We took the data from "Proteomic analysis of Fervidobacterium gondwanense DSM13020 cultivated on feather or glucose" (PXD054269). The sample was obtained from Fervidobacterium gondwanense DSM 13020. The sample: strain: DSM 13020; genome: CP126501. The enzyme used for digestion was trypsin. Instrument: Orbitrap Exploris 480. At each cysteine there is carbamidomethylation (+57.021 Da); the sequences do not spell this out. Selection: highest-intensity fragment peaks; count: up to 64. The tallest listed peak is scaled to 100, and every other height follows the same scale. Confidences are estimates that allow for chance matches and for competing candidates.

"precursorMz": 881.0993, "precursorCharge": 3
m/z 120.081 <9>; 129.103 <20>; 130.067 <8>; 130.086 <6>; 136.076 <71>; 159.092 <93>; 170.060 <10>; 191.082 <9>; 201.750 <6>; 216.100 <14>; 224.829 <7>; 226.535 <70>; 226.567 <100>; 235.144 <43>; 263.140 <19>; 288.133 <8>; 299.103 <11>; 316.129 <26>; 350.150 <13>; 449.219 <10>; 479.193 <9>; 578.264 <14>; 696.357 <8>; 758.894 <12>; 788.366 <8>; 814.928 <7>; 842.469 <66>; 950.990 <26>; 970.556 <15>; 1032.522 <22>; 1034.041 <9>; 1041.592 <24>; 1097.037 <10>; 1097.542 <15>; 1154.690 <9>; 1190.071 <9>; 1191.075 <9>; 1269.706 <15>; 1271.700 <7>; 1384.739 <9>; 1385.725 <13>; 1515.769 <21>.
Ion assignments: 129.103 y1-H2O, 130.086 y1-NH3, 136.076 Imm-Y, 159.092 Imm-W, 216.100 int SQ, 235.144 a2, 263.140 b2, 288.133 int WE-CO, 316.129 int WE, 350.150 int YW, 449.219 b3, 479.193 int YWE, 578.264 b4, 696.357 int PIEENI, 814.928 y14(2+), 842.469 y7, 950.990 y17(2+), 970.556 y8, 1032.522 y18(2+), 1041.592 y9, 1097.037 y19(2+), 1097.542 y19(2+) 13C, 1154.690 y10, 1190.071 y20(2+), 1269.706 y11, 1384.739 y12, 1515.769 y13
Top hit: VYWEYGSQIMDDIAKPIEENIK
Est. probability: 99%
Molecular formula: C120H181N27O38S
Error: -0.8 ppm
Explained intensity: 68%
Backbone bonds with an ion: 12 of 21
Protein match: Phosphoglucomutase (SAMN02745226_01092, A0A1M7SMK2)
Location: 158-179
Species: Fervidobacterium gondwanense
Neutral mass: 2640.276 Da
Order not shown by the fragments: V1-Y2, G6-Q8, P16-K22